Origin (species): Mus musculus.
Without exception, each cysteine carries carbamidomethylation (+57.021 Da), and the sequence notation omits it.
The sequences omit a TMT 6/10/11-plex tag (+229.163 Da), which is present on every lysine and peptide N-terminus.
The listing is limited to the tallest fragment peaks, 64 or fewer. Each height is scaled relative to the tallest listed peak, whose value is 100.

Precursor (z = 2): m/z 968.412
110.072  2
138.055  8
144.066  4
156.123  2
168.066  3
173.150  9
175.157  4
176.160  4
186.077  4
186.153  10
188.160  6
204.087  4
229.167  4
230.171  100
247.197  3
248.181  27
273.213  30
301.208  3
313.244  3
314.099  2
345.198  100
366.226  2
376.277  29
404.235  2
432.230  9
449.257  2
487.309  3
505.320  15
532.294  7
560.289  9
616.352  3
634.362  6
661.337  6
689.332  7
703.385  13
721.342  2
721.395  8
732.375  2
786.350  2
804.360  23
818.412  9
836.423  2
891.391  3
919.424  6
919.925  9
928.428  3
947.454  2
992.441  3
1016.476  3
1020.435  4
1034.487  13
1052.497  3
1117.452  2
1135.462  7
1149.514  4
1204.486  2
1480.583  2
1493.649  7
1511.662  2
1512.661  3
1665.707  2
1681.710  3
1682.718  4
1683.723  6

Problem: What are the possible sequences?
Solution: N(deam)SQEDSEDS(ph)EEK
Conf.: 99%

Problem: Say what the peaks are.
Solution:
376.277  y1+
505.320  y2+
634.362  y3+
345.198  b1+
432.230  b2+
560.289  b3+
689.332  b4+
804.360  b5+
891.391  b6+
1020.435  b7+
1135.462  b8+
487.309  y2-H2O+
616.352  y3-H2O+
703.385  y4-H3PO4+
818.412  y5-H3PO4+
947.454  y6-H3PO4+
1034.487  y7-H3PO4+
1149.514  y8-H3PO4+
1493.649  y11-H3PO4+
786.350  b5-H2O+
1117.452  b8-H2O+
1204.486  b9-H3PO4+
404.235  a2+
532.294  a3+
661.337  a4+
992.441  a7+
919.424  prec-H3PO4++
230.171  whole tag
919.925  prec-H3PO4++ isotope

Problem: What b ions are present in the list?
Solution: b1, b2, b3, b4, b5, b6, b7 and b8.

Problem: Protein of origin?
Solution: Nuclear ubiquitous casein and cyclin-dependent kinase substrate 1 (Nucks1, Q80XU3), residues 53 to 64.